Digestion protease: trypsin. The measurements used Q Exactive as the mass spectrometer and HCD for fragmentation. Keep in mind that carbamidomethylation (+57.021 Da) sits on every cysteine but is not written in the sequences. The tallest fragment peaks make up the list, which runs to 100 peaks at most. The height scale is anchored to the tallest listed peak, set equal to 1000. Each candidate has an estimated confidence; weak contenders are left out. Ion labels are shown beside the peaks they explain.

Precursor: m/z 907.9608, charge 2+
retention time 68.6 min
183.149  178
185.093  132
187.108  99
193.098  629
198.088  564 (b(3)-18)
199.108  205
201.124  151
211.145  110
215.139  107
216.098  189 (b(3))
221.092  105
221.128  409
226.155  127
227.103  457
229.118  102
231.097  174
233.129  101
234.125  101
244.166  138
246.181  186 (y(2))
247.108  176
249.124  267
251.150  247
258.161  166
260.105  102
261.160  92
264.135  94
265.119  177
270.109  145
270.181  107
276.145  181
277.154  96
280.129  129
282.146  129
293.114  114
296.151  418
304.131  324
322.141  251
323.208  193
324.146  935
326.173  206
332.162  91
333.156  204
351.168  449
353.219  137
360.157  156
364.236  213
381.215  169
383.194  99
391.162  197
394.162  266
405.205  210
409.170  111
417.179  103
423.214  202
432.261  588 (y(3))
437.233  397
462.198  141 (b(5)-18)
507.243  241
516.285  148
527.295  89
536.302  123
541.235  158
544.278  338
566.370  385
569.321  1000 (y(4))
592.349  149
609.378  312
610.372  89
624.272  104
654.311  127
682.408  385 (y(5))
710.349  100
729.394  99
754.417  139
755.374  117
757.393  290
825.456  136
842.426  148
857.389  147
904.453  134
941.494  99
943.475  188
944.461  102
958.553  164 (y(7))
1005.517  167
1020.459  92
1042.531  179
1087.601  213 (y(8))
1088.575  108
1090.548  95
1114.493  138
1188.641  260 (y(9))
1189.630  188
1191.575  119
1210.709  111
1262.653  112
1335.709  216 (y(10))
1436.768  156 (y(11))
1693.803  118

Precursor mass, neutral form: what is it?
Applying (m/z − 1.00728) × 2 yields 1813.907 Da.

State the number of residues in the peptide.
15 residues long.

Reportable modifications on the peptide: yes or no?
Nope.

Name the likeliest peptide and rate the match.
ASGYTFTEYIIHWVK
Match probability: 0.99

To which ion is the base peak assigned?
m/z 569.321: y(4), the last 4 residues (HWVK), charge 1+.

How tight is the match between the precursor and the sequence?
Since the calculated m/z is 907.9592, the error works out to +1.7 ppm.

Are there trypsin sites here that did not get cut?
The peptide contains none.